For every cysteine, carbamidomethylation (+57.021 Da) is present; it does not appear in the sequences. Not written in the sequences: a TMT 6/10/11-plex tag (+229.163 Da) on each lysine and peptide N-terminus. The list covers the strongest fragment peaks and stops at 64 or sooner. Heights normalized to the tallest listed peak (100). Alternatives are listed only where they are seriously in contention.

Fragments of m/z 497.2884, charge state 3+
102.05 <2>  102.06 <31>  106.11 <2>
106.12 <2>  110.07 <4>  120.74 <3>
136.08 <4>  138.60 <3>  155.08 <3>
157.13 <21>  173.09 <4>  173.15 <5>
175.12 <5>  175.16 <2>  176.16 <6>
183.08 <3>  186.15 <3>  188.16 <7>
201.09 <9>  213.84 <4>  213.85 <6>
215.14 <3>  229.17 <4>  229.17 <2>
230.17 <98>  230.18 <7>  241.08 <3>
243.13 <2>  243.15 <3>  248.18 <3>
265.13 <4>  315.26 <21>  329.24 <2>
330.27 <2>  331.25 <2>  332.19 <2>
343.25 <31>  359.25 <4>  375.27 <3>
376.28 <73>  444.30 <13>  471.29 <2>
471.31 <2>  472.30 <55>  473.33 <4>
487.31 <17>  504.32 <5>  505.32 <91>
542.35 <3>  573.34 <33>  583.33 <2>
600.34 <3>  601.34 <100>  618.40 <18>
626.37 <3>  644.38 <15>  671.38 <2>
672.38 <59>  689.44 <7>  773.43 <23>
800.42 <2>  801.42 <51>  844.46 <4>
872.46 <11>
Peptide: IEEAEAIEK (secure)
Mods: only the fixed ones | Chemical formula: C60[13C]8H114N12[15N]2O22 | Monoisotopic mass: 1488.8441 Da | Intensity explained: 84% | Species: Drosophila melanogaster
What each peak is: y1 +K = 376.28; y2 +E = 505.32; y3 +I = 618.40; y4 +A = 689.44; b1 +I = 343.25; b2 +E = 472.30; b3 +E = 601.34; b4 +A = 672.38; b5 +E = 801.42; b6 +A = 872.46; y1-17 = 359.25; y2-18 = 487.31; b3-18 = 583.33; a1 = 315.26; a2 = 444.30; a3 = 573.34; a4 = 644.38; a5 = 773.43; a6 = 844.46; internal EA-28 = 173.09; internal EA-18 = 183.08; internal EA = 201.09; internal IE-28 = 215.14; internal IE = 243.13; imm(E) = 102.06; intact tag = 230.17

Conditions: Sample from Drosophila melanogaster. Conditions of this sample: material: whole embryos; time: 3-5 h after egg laying (post-MZT); extract: iPOND streptavidin pull-down of EdU-labelled nascent chromatin; multiplexed conditions: EdU pulse and thymidine chase replicates. The proteins were cleaved with trypsin. Fragmentation used: HCD.